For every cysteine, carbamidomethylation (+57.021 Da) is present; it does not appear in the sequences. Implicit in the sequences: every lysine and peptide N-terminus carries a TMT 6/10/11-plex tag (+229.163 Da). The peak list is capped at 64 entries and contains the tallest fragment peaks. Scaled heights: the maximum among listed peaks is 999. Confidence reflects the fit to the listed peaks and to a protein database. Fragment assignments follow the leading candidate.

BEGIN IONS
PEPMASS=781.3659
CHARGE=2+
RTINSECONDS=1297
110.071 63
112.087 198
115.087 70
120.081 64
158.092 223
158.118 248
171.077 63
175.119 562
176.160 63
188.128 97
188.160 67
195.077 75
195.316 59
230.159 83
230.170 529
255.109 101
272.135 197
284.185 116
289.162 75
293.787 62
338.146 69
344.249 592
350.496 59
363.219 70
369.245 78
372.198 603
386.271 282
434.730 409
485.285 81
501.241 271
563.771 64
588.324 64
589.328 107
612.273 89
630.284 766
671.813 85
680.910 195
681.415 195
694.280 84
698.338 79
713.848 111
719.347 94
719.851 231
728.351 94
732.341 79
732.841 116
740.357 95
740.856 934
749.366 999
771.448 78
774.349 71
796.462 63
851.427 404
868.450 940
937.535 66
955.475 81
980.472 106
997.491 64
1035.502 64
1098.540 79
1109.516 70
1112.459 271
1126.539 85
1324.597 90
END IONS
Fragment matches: 112.087 is imm R-17, 120.081 is imm F, 158.092 is y1-17, 175.119 is y1, 230.170 is tag ion, 272.135 is y2-17, 289.162 is y2, 372.198 is y3-64, 386.271 is b1, 434.730 is b5^2, 501.241 is y4-64, 563.771 is b7^2, 589.328 is b3-17, 630.284 is y5-64, 694.280 is y5, 749.366 is parent-64^2, 851.427 is b5-17, 868.450 is b5, 980.472 is b6-17, 997.491 is b6, 1098.540 is a7, 1109.516 is b7-17, 1112.459 is y9-64, 1126.539 is b7
Sequence: RGYFDEEM(+15.99)NR
Match confidence: 99%
Other candidates: none close
Monoisotopic mass: 1560.7194 Da
Error: -1.4 ppm
Intensity explained: 59%
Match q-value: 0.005
Protein match: Plectin (Plec, Q9QXS1)
Taxon: Mus musculus
Measured neutral mass: 1560.717 Da
Order not fixed by the main ion series: G2-D5

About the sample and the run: Sample species: Mus musculus. The sample: strain: C57BL/6 background; material: tibialis anterior muscle; health: mixed: healthy and Duchenne muscular dystrophy models; multiplexed genotypes: wild type, mdx, mdx52 (3 mice each); fraction: IEF fraction 65. The proteins underwent trypsin digestion. The mass spectrometer used was Q Exactive, with HCD as the fragmentation method.